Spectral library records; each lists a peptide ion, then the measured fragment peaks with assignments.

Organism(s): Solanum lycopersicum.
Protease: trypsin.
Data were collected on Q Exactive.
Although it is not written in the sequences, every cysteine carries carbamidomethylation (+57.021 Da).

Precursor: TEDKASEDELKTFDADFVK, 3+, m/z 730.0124
120.0810	31	immonium F
129.1024	100	y1-H2O
130.0865	21	y1-NH3
136.0750	6	?
140.0710	4	?
147.1128	29	y1
157.0975	4	?
159.0767	3	AS internal
168.0660	3	?
175.1192	11	?
183.1497	3	?
187.0715	4	DA internal
187.1444	3	?
201.1236	3	?
203.1029	27	a2
221.1272	3	?
226.1192	6	?
231.0978	19	b2
242.1855	3	LK internal
243.1328	3	EL internal
244.0932	5	?
244.1291	14	DK internal
246.1803	7	y2
297.1587	3	?
325.1865	3	?
346.1241	5	b3
393.2513	17	y3
500.2343	3	?
535.7823	4	y9^2+
545.2699	12	?
579.3159	12	y5
613.6699	5	?
645.3481	6	?
694.3436	6	y6
720.8790	4	?
724.0114	4	p-H2O^3+
761.3413	4	b7
783.3588	4	?
805.3682	4	b14^2+
822.3981	4	y14^2+
830.4192	5	?
831.4322	13	?
841.4141	11	y7
843.3981	4	?
857.9169	6	y15^2+
858.4163	13	y15^2+ isotope
876.3573	11	b8
888.4039	4	?
898.4105	5	b16^2+
915.4673	5	?
917.4870	5	?
922.4501	4	?
924.4589	5	y8-H2O
931.4742	16	?
932.4785	26	?
942.4553	44	y8
979.4844	6	y17^2+
979.9726	10	?
1002.5167	12	?
1003.5112	24	?
1004.5010	10	?
1005.4022	12	b9
1070.5607	12	y9
1071.5486	6	?
1117.5698	4	?
1118.4988	5	b10
1158.6278	4	?
1173.6191	6	?
Confidence in the match: almost certain, 99%

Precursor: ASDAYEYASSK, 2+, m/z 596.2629
113.0712	13	?
120.0808	15	?
129.1023	29	y1-H2O
131.0816	31	a2
136.0756	100	immonium Y
141.0656	15	b2-H2O
147.1127	15	y1
159.0766	22	b2
203.0656	21	SD internal
221.0706	16	?
256.0932	70	b3-H2O
274.1032	87	b3
293.1145	20	YE internal
321.1770	57	y3
392.2149	22	y4
555.2799	60	y5
616.3397	20	?
684.3205	67	y6
847.3798	74	y7
918.4172	28	y8
1033.4480	22	y9
Confidence in the match: almost certain, 99%

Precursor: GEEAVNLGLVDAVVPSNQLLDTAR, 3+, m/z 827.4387
110.0716	3	?
120.0810	5	?
129.1026	3	?
136.0755	3	?
141.0664	2	?
159.0766	5	a2
159.0916	5	?
175.1194	9	y1
187.0716	12	b2
197.1281	3	VP internal
200.1396	3	NL-CO internal
213.0871	3	?
228.1358	4	NL internal
286.1394	2	VDA internal
347.2047	5	y3
387.1529	2	b4
462.2328	4	y4
486.2178	3	b5
514.2974	3	?
557.7962	21	y10^2+
575.3154	9	y5
612.3304	3	?
683.8938	3	?
688.4037	4	y6
696.3189	3	b7-NH3
753.3542	3	b8-NH3
765.4209	7	y22^3+
816.4611	3	y7
871.4604	8	?
871.9494	3	?
883.4403	3	b9
930.5034	3	y8
1017.5414	9	y9
1041.4976	3	?
1050.6063	7	?
1097.5605	9	b11
1114.3396	3	?
1114.5851	100	y10
1168.5869	3	b12
1169.5829	3	b12 isotope
1180.7197	7	?
1213.6495	14	y11
1267.6666	3	b13
Confidence in the match: almost certain, 99%